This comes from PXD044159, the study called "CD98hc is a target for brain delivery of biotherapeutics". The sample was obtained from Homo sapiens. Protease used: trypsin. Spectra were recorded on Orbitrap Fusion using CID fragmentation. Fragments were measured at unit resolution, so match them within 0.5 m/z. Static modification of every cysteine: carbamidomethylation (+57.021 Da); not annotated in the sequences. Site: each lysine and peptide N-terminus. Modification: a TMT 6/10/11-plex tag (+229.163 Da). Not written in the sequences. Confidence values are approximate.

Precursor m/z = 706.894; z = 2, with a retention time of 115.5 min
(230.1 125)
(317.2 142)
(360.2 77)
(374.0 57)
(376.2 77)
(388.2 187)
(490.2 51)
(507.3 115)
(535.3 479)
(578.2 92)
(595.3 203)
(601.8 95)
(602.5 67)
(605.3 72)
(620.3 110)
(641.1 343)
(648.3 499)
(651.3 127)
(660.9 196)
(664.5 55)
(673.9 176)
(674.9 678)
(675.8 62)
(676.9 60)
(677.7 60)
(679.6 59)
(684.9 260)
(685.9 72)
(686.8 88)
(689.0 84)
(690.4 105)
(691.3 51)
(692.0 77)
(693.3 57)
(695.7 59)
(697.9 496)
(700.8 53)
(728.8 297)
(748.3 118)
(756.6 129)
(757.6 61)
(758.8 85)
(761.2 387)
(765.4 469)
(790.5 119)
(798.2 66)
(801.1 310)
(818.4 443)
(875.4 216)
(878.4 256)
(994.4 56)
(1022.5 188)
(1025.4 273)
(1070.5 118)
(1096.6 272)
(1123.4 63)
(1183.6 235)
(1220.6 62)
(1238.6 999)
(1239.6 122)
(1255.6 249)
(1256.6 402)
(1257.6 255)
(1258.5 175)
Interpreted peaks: 595.3 -> y5; 765.4 -> y7; 878.4 -> y8; 1025.4 -> y9; 1096.6 -> y10; 317.2 -> b1; 388.2 -> b2; 535.3 -> b3; 648.3 -> b4; 818.4 -> b6; 875.4 -> b7; 1022.5 -> b8; 1123.4 -> b9; 1238.6 -> b10; 578.2 -> y5-NH3; 748.3 -> y7-NH3; 1220.6 -> b10-H2O; 360.2 -> a2; 507.3 -> a3; 620.3 -> a4; 790.5 -> a6; 994.4 -> a8; 697.9 -> precursor-H2O++; 1239.6 -> b10 M+1
Rank 1: SAFIGIGFTDR
Match confidence: 99%
Also possible: -
Modified residues: only the fixed ones
Explained intensity: 50%
Bond coverage: 9 of 10
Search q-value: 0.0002
Protein match: Adaptin ear-binding coat-associated protein 1 (NECAP1, Q8NC96)
Measured neutral mass: 1411.773 Da
Order not shown by the fragments: G5-I6